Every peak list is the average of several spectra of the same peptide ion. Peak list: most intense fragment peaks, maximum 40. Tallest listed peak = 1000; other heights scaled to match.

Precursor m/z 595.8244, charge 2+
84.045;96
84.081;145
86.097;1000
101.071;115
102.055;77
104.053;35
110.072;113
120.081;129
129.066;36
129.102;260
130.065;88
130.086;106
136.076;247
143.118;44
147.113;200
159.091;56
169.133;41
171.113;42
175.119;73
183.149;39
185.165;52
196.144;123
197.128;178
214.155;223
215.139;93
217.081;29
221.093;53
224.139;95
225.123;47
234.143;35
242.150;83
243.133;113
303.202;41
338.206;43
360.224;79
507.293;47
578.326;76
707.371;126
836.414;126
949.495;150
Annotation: y1 +K 147.113, y3 +GV 303.202, y4 +G 360.224, y5 +F 507.293, y6 +A 578.326, y7 +E 707.371, y8 +E 836.414, y9 +L 949.495, b2 +QL 242.150, y1-H2O 129.102, y1-NH3 130.086, b2-H2O 224.139, b2-NH3 225.123, b3-NH3 338.206, a1 101.071, a2 214.155, int. LE-CO 215.139, int. LE 243.133, immonium E-H2O 84.045, immonium K-NH3 84.081, immonium L/I 86.097, immonium E 102.055, immonium F 120.081
Sequences that fit:
  QLLEEAFGGVK, probability 0.99
Modifications: none
Elemental formula: C54H87N13O17
Intensity explained: 73%
Residues whose order the peaks leave open: Q1-L2, G9-V10

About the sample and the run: The sample under study is from Escherichia coli. Fragmentation was done with HCD.